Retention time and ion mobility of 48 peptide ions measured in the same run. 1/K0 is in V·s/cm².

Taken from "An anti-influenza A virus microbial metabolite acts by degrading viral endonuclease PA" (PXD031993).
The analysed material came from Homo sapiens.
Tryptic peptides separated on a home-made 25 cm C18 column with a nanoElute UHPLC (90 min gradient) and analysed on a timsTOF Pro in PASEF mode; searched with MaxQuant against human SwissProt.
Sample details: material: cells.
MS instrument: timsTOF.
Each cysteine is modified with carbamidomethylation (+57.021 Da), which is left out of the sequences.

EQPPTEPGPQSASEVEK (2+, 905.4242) RT 19.0 min; 1/K0 = 1.094
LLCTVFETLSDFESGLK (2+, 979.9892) RT 88.9 min; 1/K0 = 1.177
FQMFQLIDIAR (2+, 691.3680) RT 82.2 min; 1/K0 = 0.982
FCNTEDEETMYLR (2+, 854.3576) RT 38.4 min; 1/K0 = 1.068
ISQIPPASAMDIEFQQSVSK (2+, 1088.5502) RT 61.7 min; 1/K0 = 1.239
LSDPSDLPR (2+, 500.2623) RT 22.0 min; 1/K0 = 0.845
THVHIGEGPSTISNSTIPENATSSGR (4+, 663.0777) RT 27.3 min; 1/K0 = 0.895
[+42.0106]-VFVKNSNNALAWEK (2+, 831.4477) RT 58.8 min; 1/K0 = 1.099
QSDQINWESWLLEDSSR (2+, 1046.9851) RT 79.4 min; 1/K0 = 1.197
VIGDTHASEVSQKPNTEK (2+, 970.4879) RT 8.0 min; 1/K0 = 1.181
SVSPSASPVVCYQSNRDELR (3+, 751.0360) RT 30.8 min; 1/K0 = 0.925
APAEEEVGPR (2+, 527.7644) RT 10.5 min; 1/K0 = 0.849
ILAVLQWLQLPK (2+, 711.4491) RT 89.7 min; 1/K0 = 1.044
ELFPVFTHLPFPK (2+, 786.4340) RT 80.1 min; 1/K0 = 1.062
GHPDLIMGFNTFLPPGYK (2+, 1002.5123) RT 75.8 min; 1/K0 = 1.178
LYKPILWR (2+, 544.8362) RT 41.7 min; 1/K0 = 0.917
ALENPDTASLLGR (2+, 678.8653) RT 42.4 min; 1/K0 = 0.988
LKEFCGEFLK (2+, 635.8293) RT 37.3 min; 1/K0 = 0.974
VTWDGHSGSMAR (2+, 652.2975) RT 15.6 min; 1/K0 = 0.968
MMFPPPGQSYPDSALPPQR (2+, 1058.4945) RT 55.5 min; 1/K0 = 1.198
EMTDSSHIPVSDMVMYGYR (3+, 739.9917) RT 55.8 min; 1/K0 = 0.897
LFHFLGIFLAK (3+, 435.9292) RT 79.9 min; 1/K0 = 0.799
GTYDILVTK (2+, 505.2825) RT 38.5 min; 1/K0 = 0.847
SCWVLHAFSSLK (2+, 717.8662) RT 59.3 min; 1/K0 = 1.052
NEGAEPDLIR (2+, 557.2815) RT 25.6 min; 1/K0 = 0.875
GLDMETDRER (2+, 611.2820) RT 11.7 min; 1/K0 = 0.942
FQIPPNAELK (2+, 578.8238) RT 44.8 min; 1/K0 = 0.926
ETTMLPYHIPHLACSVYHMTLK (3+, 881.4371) RT 60.2 min; 1/K0 = 1.103
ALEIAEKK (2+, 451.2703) RT 38.2 min; 1/K0 = 0.818
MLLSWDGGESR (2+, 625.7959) RT 49.5 min; 1/K0 = 0.930
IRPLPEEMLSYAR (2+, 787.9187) RT 52.6 min; 1/K0 = 1.075
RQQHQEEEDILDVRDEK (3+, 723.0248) RT 18.3 min; 1/K0 = 0.966
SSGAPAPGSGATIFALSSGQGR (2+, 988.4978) RT 51.2 min; 1/K0 = 1.148
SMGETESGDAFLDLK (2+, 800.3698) RT 52.5 min; 1/K0 = 1.051
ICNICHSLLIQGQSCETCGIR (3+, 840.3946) RT 43.9 min; 1/K0 = 0.975
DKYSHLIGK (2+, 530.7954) RT 12.9 min; 1/K0 = 0.883
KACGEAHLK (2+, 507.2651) RT 1.2 min; 1/K0 = 0.845
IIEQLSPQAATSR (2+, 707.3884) RT 30.4 min; 1/K0 = 0.989
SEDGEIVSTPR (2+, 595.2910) RT 17.6 min; 1/K0 = 0.939
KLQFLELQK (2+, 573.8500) RT 41.3 min; 1/K0 = 0.900
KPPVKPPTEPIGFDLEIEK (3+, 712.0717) RT 49.9 min; 1/K0 = 0.923
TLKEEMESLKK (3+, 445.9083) RT 18.8 min; 1/K0 = 0.763
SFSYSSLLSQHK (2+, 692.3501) RT 41.9 min; 1/K0 = 1.030
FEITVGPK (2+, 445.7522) RT 37.5 min; 1/K0 = 0.815
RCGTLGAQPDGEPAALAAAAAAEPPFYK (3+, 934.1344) RT 61.9 min; 1/K0 = 1.024
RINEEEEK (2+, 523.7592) RT 5.0 min; 1/K0 = 0.870
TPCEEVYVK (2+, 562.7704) RT 19.0 min; 1/K0 = 0.907
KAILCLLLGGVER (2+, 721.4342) RT 70.5 min; 1/K0 = 1.014